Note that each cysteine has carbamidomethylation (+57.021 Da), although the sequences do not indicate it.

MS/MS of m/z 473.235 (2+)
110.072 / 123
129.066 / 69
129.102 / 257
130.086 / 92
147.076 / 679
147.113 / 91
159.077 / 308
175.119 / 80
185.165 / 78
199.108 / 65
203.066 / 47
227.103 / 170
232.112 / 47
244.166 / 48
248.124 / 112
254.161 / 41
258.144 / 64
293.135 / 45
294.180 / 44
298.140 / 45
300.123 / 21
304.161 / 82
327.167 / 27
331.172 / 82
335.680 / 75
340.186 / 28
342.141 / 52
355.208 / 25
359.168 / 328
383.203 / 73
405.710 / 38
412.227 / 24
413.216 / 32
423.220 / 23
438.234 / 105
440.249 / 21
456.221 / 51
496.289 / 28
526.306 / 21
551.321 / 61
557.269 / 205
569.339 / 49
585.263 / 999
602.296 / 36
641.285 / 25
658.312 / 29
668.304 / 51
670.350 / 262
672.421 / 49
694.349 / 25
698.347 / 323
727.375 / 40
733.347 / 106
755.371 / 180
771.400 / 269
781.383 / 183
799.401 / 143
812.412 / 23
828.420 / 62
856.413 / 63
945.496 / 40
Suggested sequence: SDRPELTGA [99%]
Modified residues: none | Formula: C38H64N12O16 | Calculated monoisotopic mass: 944.4563 Da | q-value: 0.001 | Species: Mus musculus | Measured neutral mass: 944.455 Da | Cleavage: one end was not made by the enzyme | Order not fixed by the main ion series: S1-D2
Peak annotations: 129.066 y2-H2O | 147.076 y2 | 159.077 internal-TG | 199.108 internal-PE-CO | 203.066 b2 | 227.103 internal-PE | 248.124 y3 | 254.161 internal-RP | 293.135 b5++ | 331.172 a3 | 340.186 internal-PEL | 342.141 b3-NH3 | 359.168 b3 | 383.203 internal-RPE | 456.221 b4 | 496.289 internal-RPEL | 557.269 a5 | 585.263 b5 | 670.350 a6 | 698.347 b6 | 771.400 a7 | 781.383 b7-H2O | 799.401 b7 | 828.420 a8 | 856.413 b8

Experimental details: The sample under study is from Mus musculus. Digest: trypsin. MS used: Q Exactive HF.